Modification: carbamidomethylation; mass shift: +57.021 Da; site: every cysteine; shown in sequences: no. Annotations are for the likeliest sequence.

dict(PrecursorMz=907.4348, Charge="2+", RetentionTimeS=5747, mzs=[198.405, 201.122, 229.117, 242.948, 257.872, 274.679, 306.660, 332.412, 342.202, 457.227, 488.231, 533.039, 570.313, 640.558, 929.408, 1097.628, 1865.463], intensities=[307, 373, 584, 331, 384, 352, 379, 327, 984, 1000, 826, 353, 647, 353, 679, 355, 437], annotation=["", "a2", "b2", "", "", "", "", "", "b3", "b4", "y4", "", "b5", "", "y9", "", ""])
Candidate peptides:
1. (+27.99)-SLLDIISDPDAGTPEDK (toss-up, 40%)
Precursor neutral mass: 1812.855 Da

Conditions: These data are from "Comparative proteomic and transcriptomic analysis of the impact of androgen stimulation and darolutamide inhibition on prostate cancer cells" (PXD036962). The material is from Homo sapiens. VCaP cells lysed in 5% SDS, trypsin digestion (S-trap), high-pH reverse phase fractionation into 6 fractions, 2 h nanoLC-MS/MS on Q Exactive Plus, label-free quantification with MaxQuant. Recorded for this sample: strain: VCaP; material: prostate cancer cell line. The protease here was trypsin. Instrument: Q Exactive Plus, HCD.